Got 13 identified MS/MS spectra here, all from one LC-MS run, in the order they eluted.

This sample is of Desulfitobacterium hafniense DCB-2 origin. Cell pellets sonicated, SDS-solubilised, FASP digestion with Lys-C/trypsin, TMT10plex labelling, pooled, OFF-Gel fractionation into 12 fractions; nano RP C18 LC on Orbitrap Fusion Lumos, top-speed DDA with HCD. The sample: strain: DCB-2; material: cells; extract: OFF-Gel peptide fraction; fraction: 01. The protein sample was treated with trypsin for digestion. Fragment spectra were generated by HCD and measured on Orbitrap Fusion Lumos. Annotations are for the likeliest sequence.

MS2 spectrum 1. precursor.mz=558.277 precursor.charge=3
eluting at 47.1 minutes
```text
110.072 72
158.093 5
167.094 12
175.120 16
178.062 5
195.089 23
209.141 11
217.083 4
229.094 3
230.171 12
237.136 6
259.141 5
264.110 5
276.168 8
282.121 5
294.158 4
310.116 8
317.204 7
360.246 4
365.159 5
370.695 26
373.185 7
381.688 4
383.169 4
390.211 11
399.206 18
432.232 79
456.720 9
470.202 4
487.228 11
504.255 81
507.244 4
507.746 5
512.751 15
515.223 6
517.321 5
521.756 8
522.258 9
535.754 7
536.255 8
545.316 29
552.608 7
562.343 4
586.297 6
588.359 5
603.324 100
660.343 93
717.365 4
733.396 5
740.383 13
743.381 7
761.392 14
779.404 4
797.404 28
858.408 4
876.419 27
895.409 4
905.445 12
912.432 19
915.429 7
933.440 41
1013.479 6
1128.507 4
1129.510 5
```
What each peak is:
ion	m/z
immonium H	110.07
y1-17	158.09
GH-28 internal	167.09
y1	175.12
GH internal	195.09
HV-28 internal	209.14
DT internal	217.08
NN internal	229.09
whole tag	230.17
HV internal	237.14
y2-17	259.14
y2	276.17
GHV internal	294.16
N[Deamidated]GH internal	310.12
b1	317.20
y6^2	370.70
y3-17	373.19
y3	390.21
y7^2	399.21
b2	432.23
y8^2	456.72
y4-17	487.23
y4	504.26
y9^2	507.24
a3	517.32
b8^2	535.75
b8^2 iso1	536.26
b3	545.32
y5-17	586.30
y5	603.32
b4	660.34
a5	733.40
y6	740.38
b5-18	743.38
b5	761.39
y7	797.40
b6-18	858.41
b6	876.42
y8-17	895.41
a7	905.45
y8	912.43
b7-18	915.43
b7	933.44
y9	1013.48
y10	1128.51
y10 iso1	1129.51
Call: [TMT6plex]-SDIDTN[Deamidated]GHVNNTR (firm, 99%)
Calculated mass: 1671.8015 Da
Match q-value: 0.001

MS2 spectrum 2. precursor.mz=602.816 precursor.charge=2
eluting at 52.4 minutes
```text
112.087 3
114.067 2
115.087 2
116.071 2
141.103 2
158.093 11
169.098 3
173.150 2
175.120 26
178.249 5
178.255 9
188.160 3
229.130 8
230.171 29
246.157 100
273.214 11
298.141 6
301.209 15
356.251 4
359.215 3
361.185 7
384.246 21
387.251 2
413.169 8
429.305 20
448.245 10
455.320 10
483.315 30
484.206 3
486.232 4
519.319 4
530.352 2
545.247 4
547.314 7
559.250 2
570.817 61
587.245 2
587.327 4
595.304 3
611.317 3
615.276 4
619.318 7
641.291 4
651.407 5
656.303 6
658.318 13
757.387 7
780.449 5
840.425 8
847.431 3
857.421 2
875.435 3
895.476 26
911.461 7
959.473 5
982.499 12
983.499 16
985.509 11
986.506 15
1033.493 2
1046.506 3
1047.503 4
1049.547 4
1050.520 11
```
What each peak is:
ion	m/z
immonium R-17	112.09
y1-17	158.09
y1	175.12
y2-17	229.13
whole tag	230.17
y2	246.16
a1	273.21
PAE internal	298.14
b1	301.21
y3	361.19
b2-64	384.25
PAED internal	413.17
b2	448.25
b3-64	483.32
PAEDA internal	484.21
a3	519.32
b3	547.31
p-64^2	570.82
y6-17	641.29
b5-64	651.41
y6	658.32
y7	757.39
b6-64	780.45
y8-64	840.43
b7-64	895.48
b7	959.47
Call: [TMT6plex]-AM[Oxidation]VPAEDAR (firm, 99%)
Calculated mass: 1203.6121 Da
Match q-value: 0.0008

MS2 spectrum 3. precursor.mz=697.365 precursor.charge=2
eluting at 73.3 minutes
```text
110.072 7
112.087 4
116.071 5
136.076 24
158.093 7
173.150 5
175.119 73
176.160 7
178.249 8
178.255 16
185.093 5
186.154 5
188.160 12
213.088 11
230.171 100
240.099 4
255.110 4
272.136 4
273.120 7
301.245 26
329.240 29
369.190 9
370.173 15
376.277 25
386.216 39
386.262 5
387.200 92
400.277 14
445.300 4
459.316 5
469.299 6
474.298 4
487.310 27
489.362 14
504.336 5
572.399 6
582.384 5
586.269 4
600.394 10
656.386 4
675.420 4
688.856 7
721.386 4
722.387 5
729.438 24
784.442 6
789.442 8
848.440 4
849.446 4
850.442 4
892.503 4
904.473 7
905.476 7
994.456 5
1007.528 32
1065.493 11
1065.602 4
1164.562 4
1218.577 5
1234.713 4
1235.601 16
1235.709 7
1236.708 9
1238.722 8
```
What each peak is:
ion	m/z
immonium R-17	112.09
immonium Y	136.08
y1-17	158.09
y1	175.12
DP-28 internal	185.09
DP internal	213.09
whole tag	230.17
y2-18	272.14
y2-17	273.12
a1	301.25
b1	329.24
y3-18	369.19
y3-17	370.17
y3	387.20
b2	400.28
a3	459.32
b3-18	469.30
b3	487.31
a4	572.40
b4-18	582.38
b4	600.39
p-17^2	688.86
b5	729.44
b6	892.50
y8	994.46
b7	1007.53
y9	1065.49
Call: [TMT6plex]-VASIEYDPN[Deamidated]R (firm, 98%)
Calculated mass: 1392.7088 Da
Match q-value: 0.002

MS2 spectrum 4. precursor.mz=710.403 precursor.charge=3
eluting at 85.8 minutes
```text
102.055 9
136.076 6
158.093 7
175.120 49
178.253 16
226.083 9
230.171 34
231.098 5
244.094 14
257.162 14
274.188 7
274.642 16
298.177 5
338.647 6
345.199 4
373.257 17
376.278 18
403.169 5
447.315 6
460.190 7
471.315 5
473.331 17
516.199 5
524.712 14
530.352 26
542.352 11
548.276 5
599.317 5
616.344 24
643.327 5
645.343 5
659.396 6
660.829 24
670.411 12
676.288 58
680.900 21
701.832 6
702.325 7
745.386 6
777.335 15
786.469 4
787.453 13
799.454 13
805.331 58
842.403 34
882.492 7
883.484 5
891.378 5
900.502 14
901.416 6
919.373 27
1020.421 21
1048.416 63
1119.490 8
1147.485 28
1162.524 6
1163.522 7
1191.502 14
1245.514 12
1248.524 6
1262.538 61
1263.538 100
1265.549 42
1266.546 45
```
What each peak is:
ion	m/z
immonium E	102.06
whole tag	230.17
y1	376.28
b2	471.32
y2	473.33
y3	530.35
b3	542.35
y4	659.40
b4	670.41
y6	787.45
b5	799.45
b6-18	882.49
b6-17	883.48
b6	900.50
Call: [TMT6plex]-QLAQETITEVGAQ[Deamidated]GPK[TMT6plex] (good, 90%)
Calculated mass: 2128.1781 Da
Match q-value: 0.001

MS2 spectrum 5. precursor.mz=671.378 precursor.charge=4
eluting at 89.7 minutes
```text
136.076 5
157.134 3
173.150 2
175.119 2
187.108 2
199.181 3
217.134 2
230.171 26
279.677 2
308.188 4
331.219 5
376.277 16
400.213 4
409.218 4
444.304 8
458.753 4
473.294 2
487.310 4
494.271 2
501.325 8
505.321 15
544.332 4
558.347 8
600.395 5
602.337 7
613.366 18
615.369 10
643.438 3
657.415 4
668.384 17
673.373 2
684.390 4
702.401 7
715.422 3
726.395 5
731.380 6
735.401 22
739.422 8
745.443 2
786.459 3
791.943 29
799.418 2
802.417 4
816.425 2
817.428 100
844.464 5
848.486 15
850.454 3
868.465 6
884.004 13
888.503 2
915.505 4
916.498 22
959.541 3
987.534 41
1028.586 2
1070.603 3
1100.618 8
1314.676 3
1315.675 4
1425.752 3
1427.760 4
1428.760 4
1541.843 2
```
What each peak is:
ion	m/z
immonium Y	136.08
whole tag	230.17
b1	331.22
y1	376.28
b2	444.30
DK[TMT6plex] internal	473.29
y2-18	487.31
b3	501.33
y2	505.32
b4	558.35
EDK[TMT6plex] internal	602.34
y6^2	613.37
b5	615.37
y3	668.38
DK[TMT6plex]EA internal	673.37
b6-18	684.39
b6	702.40
IEDK[TMT6plex] internal	715.42
y8-18^2	726.40
EDK[TMT6plex]E internal	731.38
y8^2	735.40
y4	739.42
y9^2	791.94
b7-18	799.42
b7	817.43
y10^2	848.49
y5-18	850.45
y5	868.47
y11^2	884.00
a8	888.50
b8	916.50
a9	959.54
b9	987.53
b10	1100.62
Call: [TMT6plex]-TLGGGSDVAIIEDK[TMT6plex]EAYEK[TMT6plex] (firm, 99%)
Calculated mass: 2681.4732 Da
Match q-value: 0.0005

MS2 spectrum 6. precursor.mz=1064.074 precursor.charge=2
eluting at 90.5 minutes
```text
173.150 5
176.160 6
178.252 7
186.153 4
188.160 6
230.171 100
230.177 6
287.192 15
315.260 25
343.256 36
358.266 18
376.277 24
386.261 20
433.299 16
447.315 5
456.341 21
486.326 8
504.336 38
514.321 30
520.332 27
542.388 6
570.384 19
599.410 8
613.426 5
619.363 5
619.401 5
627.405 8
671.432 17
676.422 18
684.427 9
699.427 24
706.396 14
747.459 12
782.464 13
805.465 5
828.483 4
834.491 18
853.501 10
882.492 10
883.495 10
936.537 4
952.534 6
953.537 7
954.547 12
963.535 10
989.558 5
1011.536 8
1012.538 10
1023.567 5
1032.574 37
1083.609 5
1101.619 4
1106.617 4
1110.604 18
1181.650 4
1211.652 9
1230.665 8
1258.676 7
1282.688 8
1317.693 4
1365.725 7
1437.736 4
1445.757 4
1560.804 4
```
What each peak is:
ion	m/z
whole tag	230.17
b1	287.19
a2	358.27
y1	376.28
b2	386.26
y2	447.32
a3	486.33
y3	504.34
b3	514.32
a4	599.41
y4	619.36
b4	627.41
b5	684.43
y5	706.40
y6	805.47
b7-64	882.49
b7-64 iso1	883.50
y7	952.53
y7 iso1	953.54
b8-64	1011.54
b8-64 iso1	1012.54
b9-64	1110.60
Call: [TMT6plex]-GVQLGM[Oxidation]DEVFVSDGAK[TMT6plex] via the M+1 peak (firm, 99%)
Calculated mass: 2125.1131 Da
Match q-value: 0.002

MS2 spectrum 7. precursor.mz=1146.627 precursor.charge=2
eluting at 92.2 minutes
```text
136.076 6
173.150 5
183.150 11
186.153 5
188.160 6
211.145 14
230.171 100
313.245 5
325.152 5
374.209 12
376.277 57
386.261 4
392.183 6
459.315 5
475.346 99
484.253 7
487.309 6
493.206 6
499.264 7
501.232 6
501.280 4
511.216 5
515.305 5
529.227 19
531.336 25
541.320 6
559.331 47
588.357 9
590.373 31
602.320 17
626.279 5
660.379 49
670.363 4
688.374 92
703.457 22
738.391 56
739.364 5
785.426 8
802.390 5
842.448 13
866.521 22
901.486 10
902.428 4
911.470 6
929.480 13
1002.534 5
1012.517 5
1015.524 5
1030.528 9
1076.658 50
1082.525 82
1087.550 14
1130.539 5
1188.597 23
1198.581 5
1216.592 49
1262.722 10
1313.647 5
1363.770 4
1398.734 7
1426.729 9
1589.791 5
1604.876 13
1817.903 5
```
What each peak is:
ion	m/z
immonium Y	136.08
PL-28 internal	183.15
PL internal	211.15
whole tag	230.17
PLY internal	374.21
y1	376.28
YLD internal	392.18
y2	475.35
PGSTGE internal	529.23
a2	531.34
b2-18	541.32
b2	559.33
y3	590.37
PLYLD internal	602.32
a3	660.38
b3-18	670.36
b3	688.37
y4	703.46
b4	785.43
b5	842.45
y5	866.52
a6	901.49
b6-18	911.47
b6	929.48
a7	1002.53
b7-18	1012.52
b7	1030.53
y7	1076.66
b8	1087.55
a9	1188.60
b9-18	1198.58
b9	1216.59
y9	1262.72
b10	1313.65
y10	1363.77
a11	1398.73
b11	1426.73
b12	1589.79
y13	1604.88
b14	1817.90
Call: [TMT6plex]-TK[Succinyl]EPGSTGEPLYLDVK[TMT6plex] (good, 90%)
Calculated mass: 2291.2302 Da
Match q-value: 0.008

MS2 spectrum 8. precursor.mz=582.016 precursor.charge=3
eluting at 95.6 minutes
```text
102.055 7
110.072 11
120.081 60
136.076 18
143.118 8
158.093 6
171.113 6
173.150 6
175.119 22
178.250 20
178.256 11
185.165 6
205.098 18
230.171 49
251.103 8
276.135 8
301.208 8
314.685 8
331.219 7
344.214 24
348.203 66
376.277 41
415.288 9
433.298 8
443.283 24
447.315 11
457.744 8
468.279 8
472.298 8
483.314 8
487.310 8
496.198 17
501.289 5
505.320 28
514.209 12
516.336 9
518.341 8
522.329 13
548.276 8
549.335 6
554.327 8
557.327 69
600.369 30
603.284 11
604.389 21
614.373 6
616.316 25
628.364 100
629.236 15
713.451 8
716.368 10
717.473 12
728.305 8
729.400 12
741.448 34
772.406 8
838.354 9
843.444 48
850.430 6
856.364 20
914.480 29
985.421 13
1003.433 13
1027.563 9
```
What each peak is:
ion	m/z
immonium E	102.06
whole tag	230.17
y1	376.28
y2-18	487.31
y2	505.32
y3	604.39
b3	616.32
y4	717.47
b4	729.40
b5	843.44
b6	914.48
b7	1027.56
Call: [TMT6plex]-QEEINALLVQ[Deamidated]K[TMT6plex] (firm, 99%)
Calculated mass: 1743.0184 Da
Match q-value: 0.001

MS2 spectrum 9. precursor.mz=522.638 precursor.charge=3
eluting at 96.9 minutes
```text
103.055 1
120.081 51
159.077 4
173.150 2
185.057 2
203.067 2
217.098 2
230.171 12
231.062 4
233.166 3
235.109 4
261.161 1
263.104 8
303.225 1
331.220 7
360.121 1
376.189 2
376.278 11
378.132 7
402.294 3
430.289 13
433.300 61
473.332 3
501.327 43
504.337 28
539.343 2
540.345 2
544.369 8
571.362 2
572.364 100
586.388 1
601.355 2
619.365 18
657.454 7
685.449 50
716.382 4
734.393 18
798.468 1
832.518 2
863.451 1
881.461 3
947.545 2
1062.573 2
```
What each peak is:
ion	m/z
immonium F	120.08
DD-28 internal	203.07
whole tag	230.17
DD internal	231.06
LF-28 internal	233.17
FD-28 internal	235.11
LF internal	261.16
FD internal	263.10
a1	303.23
b1	331.22
LFD internal	376.19
y1	376.28
FDD internal	378.13
a2	402.29
b2	430.29
y2	433.30
a3	473.33
b3	501.33
y3	504.34
a4	544.37
b4	572.36
y4-18	601.36
y4	619.37
a5	657.45
b5	685.45
y5-18	716.38
y5	734.39
b6	832.52
y6-18	863.45
y6	881.46
b7	947.55
b8	1062.57
Call: [TMT6plex]-TVAALFDDAGK[TMT6plex] (firm, 99%)
Calculated mass: 1564.8867 Da
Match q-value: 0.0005

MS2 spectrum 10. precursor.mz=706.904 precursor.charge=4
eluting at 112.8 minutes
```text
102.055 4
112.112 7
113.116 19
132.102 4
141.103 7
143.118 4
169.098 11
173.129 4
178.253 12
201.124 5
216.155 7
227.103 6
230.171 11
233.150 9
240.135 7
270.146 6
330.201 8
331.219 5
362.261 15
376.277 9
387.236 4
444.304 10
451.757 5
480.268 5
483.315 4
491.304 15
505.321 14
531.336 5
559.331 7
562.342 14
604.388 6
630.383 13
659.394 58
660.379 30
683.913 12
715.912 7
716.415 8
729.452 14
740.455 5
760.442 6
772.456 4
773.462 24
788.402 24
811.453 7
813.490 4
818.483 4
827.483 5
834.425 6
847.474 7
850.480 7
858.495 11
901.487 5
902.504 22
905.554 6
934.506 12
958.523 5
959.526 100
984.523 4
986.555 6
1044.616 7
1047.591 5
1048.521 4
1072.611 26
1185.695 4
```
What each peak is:
ion	m/z
immonium E	102.06
whole tag	230.17
y1	376.28
b3	483.32
y2	505.32
y3	604.39
b4	630.38
b5	729.45
b6	858.50
y6	905.55
b7	986.56
Call: [TMT6plex]-PVGFVEQAGQLPEPAAVSLTVEK[TMT6plex] (good, 90%)
Calculated mass: 2823.5788 Da
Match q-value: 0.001

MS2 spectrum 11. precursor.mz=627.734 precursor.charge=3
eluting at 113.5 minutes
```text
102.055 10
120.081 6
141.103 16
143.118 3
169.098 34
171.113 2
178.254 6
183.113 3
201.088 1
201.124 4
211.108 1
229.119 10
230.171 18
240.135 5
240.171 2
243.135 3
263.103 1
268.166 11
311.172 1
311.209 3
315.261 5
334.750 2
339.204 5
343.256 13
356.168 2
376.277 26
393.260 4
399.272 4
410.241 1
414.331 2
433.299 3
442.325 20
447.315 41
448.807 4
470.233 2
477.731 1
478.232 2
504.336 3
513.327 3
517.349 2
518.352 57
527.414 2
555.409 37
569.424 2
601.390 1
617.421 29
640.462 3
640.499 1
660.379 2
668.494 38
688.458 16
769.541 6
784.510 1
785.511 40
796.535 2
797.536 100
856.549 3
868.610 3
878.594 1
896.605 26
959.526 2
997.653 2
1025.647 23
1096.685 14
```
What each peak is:
ion	m/z
immonium E	102.06
AP-28 internal	141.10
AV-28 internal	143.12
AP internal	169.10
AV internal	171.11
EA internal	201.09
EV-28 internal	201.12
EV-18 internal	211.11
EV internal	229.12
whole tag	230.17
APA internal	240.14
LE internal	243.14
PAV internal	268.17
a1	315.26
APAV internal	339.20
b1	343.26
y1	376.28
y6^2	393.26
PAVAA internal	410.24
a2	414.33
b2	442.33
y2	447.32
y3	518.35
a3	527.41
b3	555.41
y4	617.42
a4	640.50
b4	668.49
y5	688.46
a5	769.54
y6	785.51
b5	797.54
y7	856.55
a6	868.61
b6-18	878.59
b6	896.61
a7	997.65
b7	1025.65
b8	1096.69
Call: [TMT6plex]-IVLLEVEAPAVAAK[TMT6plex] (firm, 99%)
Calculated mass: 1880.1752 Da
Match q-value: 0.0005

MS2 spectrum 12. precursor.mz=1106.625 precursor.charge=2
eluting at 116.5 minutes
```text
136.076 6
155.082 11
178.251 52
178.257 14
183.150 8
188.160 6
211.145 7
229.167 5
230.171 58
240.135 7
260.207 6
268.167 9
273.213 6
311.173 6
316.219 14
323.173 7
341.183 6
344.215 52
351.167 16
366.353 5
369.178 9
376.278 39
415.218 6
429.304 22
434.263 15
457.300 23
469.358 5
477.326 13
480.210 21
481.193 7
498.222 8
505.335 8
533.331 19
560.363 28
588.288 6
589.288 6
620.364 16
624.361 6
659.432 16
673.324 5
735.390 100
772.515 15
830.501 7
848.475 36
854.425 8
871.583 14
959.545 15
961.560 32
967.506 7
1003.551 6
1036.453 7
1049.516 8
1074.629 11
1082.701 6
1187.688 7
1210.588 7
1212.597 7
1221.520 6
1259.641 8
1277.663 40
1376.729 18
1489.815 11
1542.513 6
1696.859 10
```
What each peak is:
ion	m/z
immonium Y	136.08
whole tag	230.17
a1	316.22
b1	344.22
y1	376.28
SDVI internal	415.22
a2	429.30
b2	457.30
y2	477.33
y3-64	560.36
b3	620.36
y3	624.36
y4-64	659.43
b4	735.39
y5-64	772.52
b5	848.48
y6-64	871.58
b6	961.56
p-64^2	1074.63
y9-64	1187.69
b9-18	1259.64
b9	1277.66
b10	1376.73
b11	1489.82
Call: [TMT6plex]-NIYDLLNSDVIVM[Oxidation]TK[TMT6plex] (firm, 99%)
Calculated mass: 2211.2227 Da
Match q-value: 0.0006

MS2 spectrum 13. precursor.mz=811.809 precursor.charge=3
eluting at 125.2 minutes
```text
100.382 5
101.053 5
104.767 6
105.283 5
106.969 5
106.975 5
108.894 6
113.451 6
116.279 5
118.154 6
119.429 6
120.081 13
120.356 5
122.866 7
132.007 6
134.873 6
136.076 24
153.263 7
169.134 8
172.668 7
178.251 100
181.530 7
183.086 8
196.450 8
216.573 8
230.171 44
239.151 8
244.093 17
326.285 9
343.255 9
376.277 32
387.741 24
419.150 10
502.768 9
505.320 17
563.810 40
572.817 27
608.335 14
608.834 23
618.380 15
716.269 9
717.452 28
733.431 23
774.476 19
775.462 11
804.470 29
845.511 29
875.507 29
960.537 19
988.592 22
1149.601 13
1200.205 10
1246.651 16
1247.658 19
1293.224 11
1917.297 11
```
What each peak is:
ion	m/z
immonium F	120.08
whole tag	230.17
GAD internal	244.09
b1	343.26
y1	376.28
y2	505.32
b4	618.38
b5	717.45
y4	733.43
b6	774.48
y5	804.47
b7	845.51
y6	875.51
b8	960.54
y7	988.59
Call: [TMT6plex]-IAGFVGADTTAVLLAADLEK[TMT6plex] (firm, 99%)
Calculated mass: 2432.3932 Da
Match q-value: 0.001